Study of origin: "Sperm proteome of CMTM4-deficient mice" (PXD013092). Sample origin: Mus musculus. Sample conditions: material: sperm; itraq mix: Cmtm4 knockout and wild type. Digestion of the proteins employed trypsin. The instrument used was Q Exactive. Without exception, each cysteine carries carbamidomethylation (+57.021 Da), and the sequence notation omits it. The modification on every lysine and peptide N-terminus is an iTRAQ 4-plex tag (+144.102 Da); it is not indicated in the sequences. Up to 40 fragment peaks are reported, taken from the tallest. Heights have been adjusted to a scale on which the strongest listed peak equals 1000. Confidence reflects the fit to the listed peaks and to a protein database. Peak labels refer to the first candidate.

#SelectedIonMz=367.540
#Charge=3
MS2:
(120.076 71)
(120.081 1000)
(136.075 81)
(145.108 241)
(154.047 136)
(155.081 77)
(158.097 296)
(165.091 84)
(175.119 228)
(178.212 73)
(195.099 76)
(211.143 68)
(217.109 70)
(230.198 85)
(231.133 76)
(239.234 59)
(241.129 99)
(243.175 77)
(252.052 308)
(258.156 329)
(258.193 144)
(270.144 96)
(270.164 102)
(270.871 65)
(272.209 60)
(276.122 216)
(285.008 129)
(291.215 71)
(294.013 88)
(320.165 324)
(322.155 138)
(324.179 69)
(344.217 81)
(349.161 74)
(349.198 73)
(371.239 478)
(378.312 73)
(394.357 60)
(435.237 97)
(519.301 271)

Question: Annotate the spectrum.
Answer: 120.081 imm F, 145.108 tag ion, 175.119 y(1), 230.198 a(1), 258.156 y(2)-CH4SO, 258.193 b(1), 320.165 y(5)++, 322.155 y(2), 371.239 y(3)-CH4SO, 435.237 y(3), 519.301 b(4)

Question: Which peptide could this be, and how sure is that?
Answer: IFGGFLM(ox)R (near certain)

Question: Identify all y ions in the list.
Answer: y1, y2, y3 and y5.